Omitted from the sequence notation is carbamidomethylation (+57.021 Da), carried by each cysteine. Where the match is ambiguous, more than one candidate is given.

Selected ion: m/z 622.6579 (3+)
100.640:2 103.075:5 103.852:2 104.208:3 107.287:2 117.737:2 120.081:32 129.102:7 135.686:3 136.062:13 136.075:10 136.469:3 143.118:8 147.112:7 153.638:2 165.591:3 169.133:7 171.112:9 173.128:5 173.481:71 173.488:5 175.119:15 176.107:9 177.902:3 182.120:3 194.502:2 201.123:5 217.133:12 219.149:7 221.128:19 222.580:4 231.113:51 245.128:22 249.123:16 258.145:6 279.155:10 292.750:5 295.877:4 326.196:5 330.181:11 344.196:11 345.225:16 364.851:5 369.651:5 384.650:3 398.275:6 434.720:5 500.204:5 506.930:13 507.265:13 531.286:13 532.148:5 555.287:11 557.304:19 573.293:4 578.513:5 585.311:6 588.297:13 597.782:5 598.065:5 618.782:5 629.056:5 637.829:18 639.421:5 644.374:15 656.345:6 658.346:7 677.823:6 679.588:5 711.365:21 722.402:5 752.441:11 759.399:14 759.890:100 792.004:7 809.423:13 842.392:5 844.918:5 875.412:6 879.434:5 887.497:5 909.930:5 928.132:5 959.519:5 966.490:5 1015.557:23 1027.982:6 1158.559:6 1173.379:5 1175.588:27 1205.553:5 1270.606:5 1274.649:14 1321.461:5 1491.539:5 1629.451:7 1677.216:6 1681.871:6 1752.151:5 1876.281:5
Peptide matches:
  FTVPFVCGAKDLGEAVR - firm, 99%
Modified residues: only the fixed ones; Mass error: +0.7 ppm; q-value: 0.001; Protein: Pyridoxal 5'-phosphate synthase subunit PdxS (pdxS, T0CEH5); Organism: Alicyclobacillus acidoterrestris; Precursor neutral mass: 1864.952 Da; Residues the ladder does not order: F1-T2, G8-A9, G13-E14, A15-V16
Marked peaks: imm(F) 120.081 | int LG-CO 143.118 | int LG 171.112 | int TV-CO 173.128 | y1 175.119 | int TV 201.123 | int PF-CO 217.133 | a2 221.128 | b2-H2O 231.113 | int PF 245.128 | b2 249.123 | b3-H2O 330.181 | int VPF 344.196 | y3 345.225 | y14+++ 506.930 | y14+++ 13C 507.265 | y5 531.286 | y11++ 588.297 | y12++ 637.829 | y6 644.374 | y13++ 711.365 | y7 759.399 | y14++ 759.890 | y15++ 809.423 | y8 887.497 | y10 1015.557 | y11-NH3 1158.559 | y11 1175.588 | b11-NH3 1205.553 | y12 1274.649

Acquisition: Species: Alicyclobacillus acidoterrestris. The study asks how the juice-spoilage bacterium Alicyclobacillus acidoterrestris responds to acid stress at the level of protein phosphorylation. Log-phase cells were moved into medium at pH 2.0, 2.5, 3.0 or 4.0 (control) for 20 or 60 minutes and analysed by quantitative phosphoproteomics. Experimental condition: material: cells; medium: AAM medium. Proteolysis: trypsin. Fragmentation was carried out by HCD, with Q Exactive HF as the instrument.